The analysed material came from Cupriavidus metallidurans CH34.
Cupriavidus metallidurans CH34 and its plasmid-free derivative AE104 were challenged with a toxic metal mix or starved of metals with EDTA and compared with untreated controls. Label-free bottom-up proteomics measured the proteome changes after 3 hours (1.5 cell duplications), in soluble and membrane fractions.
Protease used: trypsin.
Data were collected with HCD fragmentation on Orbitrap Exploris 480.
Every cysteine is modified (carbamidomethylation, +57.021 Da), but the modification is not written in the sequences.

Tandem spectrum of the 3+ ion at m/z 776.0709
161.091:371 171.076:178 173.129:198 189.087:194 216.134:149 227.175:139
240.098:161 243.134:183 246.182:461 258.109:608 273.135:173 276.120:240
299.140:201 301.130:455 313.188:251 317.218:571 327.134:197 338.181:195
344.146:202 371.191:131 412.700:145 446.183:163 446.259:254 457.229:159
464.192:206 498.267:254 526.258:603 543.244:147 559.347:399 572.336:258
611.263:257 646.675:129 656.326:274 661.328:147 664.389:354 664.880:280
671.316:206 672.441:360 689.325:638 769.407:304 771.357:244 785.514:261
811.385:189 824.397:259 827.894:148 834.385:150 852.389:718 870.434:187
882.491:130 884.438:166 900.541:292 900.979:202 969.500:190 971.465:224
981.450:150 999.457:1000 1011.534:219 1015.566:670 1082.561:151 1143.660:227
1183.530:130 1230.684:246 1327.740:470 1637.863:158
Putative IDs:
* TSSIHYYFPSKDDLILEAVK	very strong
Modifications: none
Chemical formula: C108H164N24O33
Theoretical neutral mass: 2325.1893 Da
Intensity explained: 87%
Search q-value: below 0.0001
Observed mass: 2325.191 Da
Assignments:
161.09: a2
171.08: b2-18
189.09: b2
216.13: int(SK)
227.18: int(LI)
243.13: int(LE)
246.18: y2
258.11: b3-18
273.14: int(HY-28)
276.12: b3
299.14: int(YY-28)
301.13: int(HY)
313.19: int(PSK)
317.22: y3
327.13: int(YY)
338.18: int(SIH)
344.15: int(DDL)
371.19: b4-18
446.26: y4
457.23: int(DDLI)
464.19: int(HYY)
498.27: a5
526.26: b5
543.24: int(PSKDD)
559.35: y5
572.34: y10^2
611.26: int(HYYF)
656.33: b11^2
661.33: a6
664.39: y12^2
671.32: b6-18
672.44: y6
689.33: b6
771.36: b13^2
785.51: y7
824.40: a7
827.89: b14^2
834.39: b7-18
852.39: b7
884.44: b15^2
900.54: y8
900.98: y15^2
969.50: y16^2
971.47: a8
981.45: b8-18
999.46: b8
1015.57: y9
1143.66: y10
1183.53: b10
1230.68: y11
1327.74: y12
1637.86: y14